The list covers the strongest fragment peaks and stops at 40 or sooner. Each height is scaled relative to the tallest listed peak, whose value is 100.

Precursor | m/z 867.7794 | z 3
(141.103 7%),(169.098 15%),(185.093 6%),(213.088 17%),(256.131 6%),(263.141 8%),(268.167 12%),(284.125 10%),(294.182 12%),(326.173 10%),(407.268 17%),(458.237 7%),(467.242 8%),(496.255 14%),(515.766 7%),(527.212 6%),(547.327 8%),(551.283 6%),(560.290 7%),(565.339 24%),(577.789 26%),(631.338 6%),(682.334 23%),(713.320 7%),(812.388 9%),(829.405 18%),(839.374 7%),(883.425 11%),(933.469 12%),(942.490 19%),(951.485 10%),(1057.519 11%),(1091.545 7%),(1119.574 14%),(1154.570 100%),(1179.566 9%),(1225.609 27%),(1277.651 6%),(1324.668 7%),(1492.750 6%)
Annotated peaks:
- 1154.57: y(9)
- 1225.61: y(10)
- 577.79: y(9)++
- 565.34: b(6)
- 682.33: y(5)
- 942.49: y(7)
- 829.41: y(6)
- 213.09: internal PD
- 407.27: internal PPVL
- 169.10: internal AP
- 496.26: y(4)
- 294.18: internal PPV
- 268.17: internal PAV
- 1057.52: y(8)
- 326.17: internal PDL
- 284.13: internal PAD
- 547.33: b(6)-H2O
- 1091.55: b(12)-H2O
- 141.10: internal AP-CO
- 1324.67: y(11)
- 1277.65: b(14)
- 256.13: b(3)
- 185.09: internal SP
- 551.28: internal PAVAPD
Possible peptides:
#1 SAPPVLPADSSSPAVAPDLFWGTYR, fairly confident
Modifications: none | Elemental formula: C120H177N29O36 | Precursor mass error: +9.7 ppm | Matched intensity: 75% | Bond coverage: 10 of 24 | Organism: Homo sapiens | Measured neutral mass: 2600.316 Da | Order not fixed by the main ion series: S1-P3, P4-L6, P7-A14, G22-R25

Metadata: Biological source: Homo sapiens. Sample details: method: Q Exactive, LC-MS/MS. The fragmentation method was HCD.